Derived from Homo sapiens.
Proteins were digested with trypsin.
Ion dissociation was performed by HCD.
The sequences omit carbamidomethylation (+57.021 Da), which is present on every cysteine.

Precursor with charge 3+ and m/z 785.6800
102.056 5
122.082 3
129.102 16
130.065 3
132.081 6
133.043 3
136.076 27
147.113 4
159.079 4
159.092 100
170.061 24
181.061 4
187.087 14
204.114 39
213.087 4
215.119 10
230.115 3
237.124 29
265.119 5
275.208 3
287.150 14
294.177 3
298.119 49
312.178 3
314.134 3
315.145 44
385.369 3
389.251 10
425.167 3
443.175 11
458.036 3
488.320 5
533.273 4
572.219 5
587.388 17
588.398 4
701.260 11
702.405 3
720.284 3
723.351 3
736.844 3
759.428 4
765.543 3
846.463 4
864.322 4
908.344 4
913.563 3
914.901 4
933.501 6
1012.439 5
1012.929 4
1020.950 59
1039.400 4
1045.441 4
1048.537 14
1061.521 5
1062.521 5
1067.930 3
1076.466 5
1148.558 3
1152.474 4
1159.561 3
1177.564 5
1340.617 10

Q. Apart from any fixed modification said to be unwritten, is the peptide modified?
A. Yes, list deamidation on N15.

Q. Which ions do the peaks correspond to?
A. 147.113 = y1 +K, 275.208 = y2 +K, 389.251 = y3 +N, 488.320 = y4 +V, 587.388 = y5 +V, 702.405 = y6 +N[+0.9840], 759.428 = y7 +G, 846.463 = y8 +S, 933.501 = y9 +S, 1048.537 = y10 +D, 1177.564 = y11 +E, 1340.617 = y12 +Y, 914.901 = y16++, 1020.950 = y18++ +PD, 315.145 = b2 +WQ, 129.102 = y1-H2O, 1159.561 = y11-H2O, 1012.439 = y18-NH3++, 1076.466 = y19-NH3++, 298.119 = b2-NH3, 287.150 = a2, 213.087 = internal PD, 314.134 = internal PDT, 443.175 = internal PDTE, 572.219 = internal PDTEE, 701.260 = internal PDTEEE, 102.056 = Imm-E, 136.076 = Imm-Y, 159.092 = Imm-W

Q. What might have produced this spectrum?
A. WQPDTEEEYEDSSGN[+0.9840]VVNKK - 99%

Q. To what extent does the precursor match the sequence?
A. Since the calculated m/z is 785.6802, the error works out to -0.2 ppm.

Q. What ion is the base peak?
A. The ion at m/z 159.092 is Imm-W, corresponding to the immonium ion of tryptophan.

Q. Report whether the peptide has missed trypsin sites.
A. No cut occurred after K19, so the count is 1.

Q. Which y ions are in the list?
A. y1, y2, y3, y4, y5, y6, y7, y8, y9, y10, y11, y12, y16 and y18.